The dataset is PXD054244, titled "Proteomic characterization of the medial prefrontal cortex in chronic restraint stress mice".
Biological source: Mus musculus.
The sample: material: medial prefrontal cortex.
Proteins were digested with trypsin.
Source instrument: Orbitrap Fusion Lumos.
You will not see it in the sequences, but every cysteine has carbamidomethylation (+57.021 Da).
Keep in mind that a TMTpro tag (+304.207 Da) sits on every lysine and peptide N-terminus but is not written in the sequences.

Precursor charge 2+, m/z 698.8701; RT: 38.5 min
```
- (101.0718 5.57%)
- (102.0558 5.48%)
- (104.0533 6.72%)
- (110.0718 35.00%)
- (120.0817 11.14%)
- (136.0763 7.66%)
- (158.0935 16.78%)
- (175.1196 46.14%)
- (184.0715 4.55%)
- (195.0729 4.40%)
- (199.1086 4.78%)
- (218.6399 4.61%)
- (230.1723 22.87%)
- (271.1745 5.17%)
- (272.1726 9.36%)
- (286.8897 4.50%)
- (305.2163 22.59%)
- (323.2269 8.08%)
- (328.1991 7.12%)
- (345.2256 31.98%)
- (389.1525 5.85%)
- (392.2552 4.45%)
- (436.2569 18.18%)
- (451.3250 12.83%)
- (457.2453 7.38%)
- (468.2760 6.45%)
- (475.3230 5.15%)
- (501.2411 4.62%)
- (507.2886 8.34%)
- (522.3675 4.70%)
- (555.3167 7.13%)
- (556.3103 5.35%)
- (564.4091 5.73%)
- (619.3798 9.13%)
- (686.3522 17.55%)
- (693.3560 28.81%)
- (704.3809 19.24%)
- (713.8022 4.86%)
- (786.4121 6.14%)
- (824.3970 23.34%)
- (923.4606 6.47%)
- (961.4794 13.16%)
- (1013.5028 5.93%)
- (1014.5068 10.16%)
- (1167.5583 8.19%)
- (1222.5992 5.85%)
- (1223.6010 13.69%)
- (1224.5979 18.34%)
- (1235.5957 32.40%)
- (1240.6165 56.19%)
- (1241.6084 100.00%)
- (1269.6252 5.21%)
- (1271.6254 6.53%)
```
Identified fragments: 102.0558 is imm(E), 104.0533 is imm(M), 158.0935 is y1-NH3+, 175.1196 is y1+, 271.1745 is y2-NH3+, 305.2163 is intact tag, 328.1991 is y3-NH3+, 345.2256 is y3+, 389.1525 is int AGEM, 436.2569 is b1+, 457.2453 is y4-NH3+, 507.2886 is b2+, 555.3167 is y5-H2O+, 556.3103 is y5-NH3+, 693.3560 is b4+, 704.3809 is y6+, 824.3970 is b5+, 923.4606 is b6+, 961.4794 is y9+, 1222.5992 is b9+
Likeliest peptide: MAGEMVEGLR [99%]
Molecular formula: C52[13C]7H102N14[15N]2O18S2
Intensity explained: 39%
Cleavages seen: 7 of 9
Organism: Mus musculus
Precursor neutral mass: 1395.726 Da